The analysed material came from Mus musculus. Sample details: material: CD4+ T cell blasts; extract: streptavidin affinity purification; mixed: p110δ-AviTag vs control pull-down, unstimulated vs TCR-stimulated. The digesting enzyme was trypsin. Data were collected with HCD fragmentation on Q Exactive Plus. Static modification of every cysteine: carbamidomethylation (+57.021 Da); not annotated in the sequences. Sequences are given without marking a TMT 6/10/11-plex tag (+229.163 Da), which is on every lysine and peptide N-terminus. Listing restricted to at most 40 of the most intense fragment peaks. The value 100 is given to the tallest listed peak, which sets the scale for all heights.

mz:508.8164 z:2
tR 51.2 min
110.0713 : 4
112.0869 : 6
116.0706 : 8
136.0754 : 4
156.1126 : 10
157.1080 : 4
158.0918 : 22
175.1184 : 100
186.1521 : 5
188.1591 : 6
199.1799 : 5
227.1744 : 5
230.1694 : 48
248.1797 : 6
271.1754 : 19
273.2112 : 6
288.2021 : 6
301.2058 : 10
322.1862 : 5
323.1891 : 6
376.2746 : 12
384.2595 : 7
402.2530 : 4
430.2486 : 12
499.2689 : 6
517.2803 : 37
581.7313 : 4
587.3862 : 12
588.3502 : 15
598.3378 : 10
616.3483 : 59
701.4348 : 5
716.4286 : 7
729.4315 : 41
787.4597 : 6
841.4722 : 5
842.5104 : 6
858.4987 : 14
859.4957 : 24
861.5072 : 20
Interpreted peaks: 175.1184: y1, 288.2021: y2, 587.3862: y5, 716.4286: y6, 301.2058: b1, 430.2486: b2, 517.2803: b3, 616.3483: b4, 729.4315: b5, 842.5104: b6, 157.1080: y1-H2O, 158.0918: y1-NH3, 271.1754: y2-NH3, 384.2595: y3-NH3, 499.2689: b3-H2O, 598.3378: b4-H2O, 273.2112: a1, 402.2530: a2, 588.3502: a4, 701.4348: a5, 199.1799: int(LL-CO), 227.1744: int(LL), 112.0869: R-NH3 immonium, 230.1694: intact tag
Peptide candidates:
  AESVLLR | 0.99
Calculated monoisotopic mass: 1015.6229 Da
Intensity explained: 77%
Measured neutral mass: 1015.618 Da
Order not fixed by the main ion series: none